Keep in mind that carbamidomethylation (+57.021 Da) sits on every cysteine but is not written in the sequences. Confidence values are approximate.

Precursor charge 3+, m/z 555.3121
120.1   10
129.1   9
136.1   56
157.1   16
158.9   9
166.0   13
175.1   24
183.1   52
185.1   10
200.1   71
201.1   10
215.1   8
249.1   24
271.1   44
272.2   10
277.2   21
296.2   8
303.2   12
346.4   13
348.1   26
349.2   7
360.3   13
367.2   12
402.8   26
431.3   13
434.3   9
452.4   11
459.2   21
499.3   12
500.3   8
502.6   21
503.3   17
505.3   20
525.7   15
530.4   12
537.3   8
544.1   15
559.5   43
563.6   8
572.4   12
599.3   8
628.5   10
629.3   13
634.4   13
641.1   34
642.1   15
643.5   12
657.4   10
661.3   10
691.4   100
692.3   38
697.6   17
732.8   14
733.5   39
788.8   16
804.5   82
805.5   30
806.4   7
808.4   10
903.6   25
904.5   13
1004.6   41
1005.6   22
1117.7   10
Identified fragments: 175.1 [y1], 303.2 [y2], 434.3 [y3], 505.3 [y4], 634.4 [y5], 691.4 [y6], 346.4 [y6^2], 804.5 [y7], 402.8 [y7^2], 903.6 [y8], 452.4 [y8^2], 1004.6 [y9], 1117.7 [y10], 559.5 [y10^2], 641.1 [y11^2], 697.6 [y12^2], 732.8 [y13^2], 200.1 [b2], 271.1 [b3], 157.1 [y1-H2O], 183.1 [b2-NH3], 136.1 [imm(Y)], 692.3 [y6 M+1], 805.5 [y7 M+1], 904.5 [y8 M+1], 1005.6 [y9 M+1]
Call: AQALYLTVLGEAMKR
Match confidence: secure
Other possibilities: none in contention
Chemical formula: C74H126N20O21S | Calculated mass: 1662.9127 Da | Mass error: +1.1 ppm | Explained intensity: 62% | Bonds covered: 13 of 14 | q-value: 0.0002 | Protein: DUF3800 domain-containing protein (HKX05_20855, A0ABX1URN0) | Residues: 124-138 | Neutral mass: 1662.914 Da

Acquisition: Species in the dataset: Rhizobium sp. Leaf68 and Sphingomonas sp. Leaf257. The protease used was trypsin. Mass spectrometer Orbitrap Fusion, fragmentation HCD. MS2 resolution: low (0.5 m/z tolerance).